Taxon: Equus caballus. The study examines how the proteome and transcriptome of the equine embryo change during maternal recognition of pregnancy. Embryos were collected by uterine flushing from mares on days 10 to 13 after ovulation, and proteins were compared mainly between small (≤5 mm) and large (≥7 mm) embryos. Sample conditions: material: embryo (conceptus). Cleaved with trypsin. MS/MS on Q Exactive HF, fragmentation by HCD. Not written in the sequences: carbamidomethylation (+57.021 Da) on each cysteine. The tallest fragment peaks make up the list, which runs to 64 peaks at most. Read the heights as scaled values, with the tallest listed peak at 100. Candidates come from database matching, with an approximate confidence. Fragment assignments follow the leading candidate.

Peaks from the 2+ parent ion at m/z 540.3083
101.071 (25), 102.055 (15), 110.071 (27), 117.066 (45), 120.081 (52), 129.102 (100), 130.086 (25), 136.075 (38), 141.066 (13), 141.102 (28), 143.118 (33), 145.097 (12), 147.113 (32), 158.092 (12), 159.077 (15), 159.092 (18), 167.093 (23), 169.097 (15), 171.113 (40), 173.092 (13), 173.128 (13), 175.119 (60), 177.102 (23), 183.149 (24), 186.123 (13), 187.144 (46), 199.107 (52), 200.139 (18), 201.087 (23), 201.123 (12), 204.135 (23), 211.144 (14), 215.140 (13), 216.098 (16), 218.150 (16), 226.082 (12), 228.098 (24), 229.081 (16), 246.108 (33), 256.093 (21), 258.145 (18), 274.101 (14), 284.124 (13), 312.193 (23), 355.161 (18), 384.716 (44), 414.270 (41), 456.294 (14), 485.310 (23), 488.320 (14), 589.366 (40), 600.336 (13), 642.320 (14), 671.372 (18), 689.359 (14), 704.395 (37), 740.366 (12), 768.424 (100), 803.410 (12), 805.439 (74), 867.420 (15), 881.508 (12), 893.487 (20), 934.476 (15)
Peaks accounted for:
768.42 y(8)
129.10 y(1)-H2O
199.11 b(2)
384.72 y(8)++
414.27 y(4)
171.11 a(2)
147.11 y(1)
130.09 y(1)-NH3
312.19 b(3)
485.31 y(5)
671.37 y(7)
355.16 int(PADA)
200.14 y(2)-H2O
218.15 y(2)
600.34 y(6)
284.12 int(PAD)
881.51 y(9)
201.12 y(2)-NH3
Rank 1: TPLPADAPVAK (prob. 0.99)
Modified residues: none; Formula: C49H82N12O15; Calculated monoisotopic mass: 1078.6023 Da; Precursor error: -0.2 ppm; Share of listed intensity explained: 36%; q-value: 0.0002; Protein: Beta-ureidopropionase (UPB1, F6SNP9); Protein positions: 113-123; Species: Equus caballus; Residues whose order the peaks leave open: T1-P2, P8-V9